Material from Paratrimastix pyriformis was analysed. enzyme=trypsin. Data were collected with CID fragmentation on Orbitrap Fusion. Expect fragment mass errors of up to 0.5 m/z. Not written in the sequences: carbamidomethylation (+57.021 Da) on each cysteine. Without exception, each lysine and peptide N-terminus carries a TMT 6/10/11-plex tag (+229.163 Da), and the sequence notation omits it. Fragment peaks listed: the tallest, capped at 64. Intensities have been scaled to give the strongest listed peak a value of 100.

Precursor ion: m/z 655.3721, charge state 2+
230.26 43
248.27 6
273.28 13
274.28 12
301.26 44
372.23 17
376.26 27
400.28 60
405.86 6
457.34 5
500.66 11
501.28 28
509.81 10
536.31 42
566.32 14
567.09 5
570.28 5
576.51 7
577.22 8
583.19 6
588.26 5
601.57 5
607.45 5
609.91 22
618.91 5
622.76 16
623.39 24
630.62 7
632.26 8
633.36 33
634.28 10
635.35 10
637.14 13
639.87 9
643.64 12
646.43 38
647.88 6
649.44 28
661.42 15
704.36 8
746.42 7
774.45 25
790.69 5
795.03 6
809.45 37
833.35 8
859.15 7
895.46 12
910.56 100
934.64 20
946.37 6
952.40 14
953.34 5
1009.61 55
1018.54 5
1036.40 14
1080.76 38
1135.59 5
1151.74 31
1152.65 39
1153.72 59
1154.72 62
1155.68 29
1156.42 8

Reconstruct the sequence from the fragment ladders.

The precursor has m/z 655.3721 and charge 2+, which gives a neutral mass of 1308.730 Da.

y series, C-terminal end first, starting from the mass of water plus a proton (19.018):
y1 376.26: +357.24 = K(+229.16)
y2 536.31: +160.05 = C(+57.02)
y3 649.44: +113.13 = L/I
y4 809.45: +160.01 = C(+57.02)
y5 910.56: +101.11 = T
y6 1009.61: +99.05 = V
Intact peptide (MH+) less the final y ion: 300.13 = A with the terminal +229.16

Starting from a proton (1.007), the b series reads from the N-terminus:
b1 301.26: +300.25 = A with the terminal +229.16
b2 400.28: +99.02 = V
b3 501.28: +101.00 = T
b4 661.42: +160.14 = C(+57.02)
b5 774.45: +113.03 = L/I
b6 934.64: +160.19 = C(+57.02)
Delta (MH+ - H2O - last b): 357.09 = K(+229.16)

The spectrum is assigned to AVTCLCK, calculated mass 1308.730 Da. The mass differences alone cannot distinguish L from I.

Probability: 99%
Fragment ions: [(273.28, "a1"), (301.26, "b1"), (372.23, "a2"), (376.26, "y1"), (400.28, "b2"), (501.28, "b3"), (536.31, "y2"), (646.43, "parent-H2O++"), (649.44, "y3"), (661.42, "b4"), (746.42, "a5"), (774.45, "b5"), (809.45, "y4"), (910.56, "y5"), (934.64, "b6"), (1009.61, "y6")]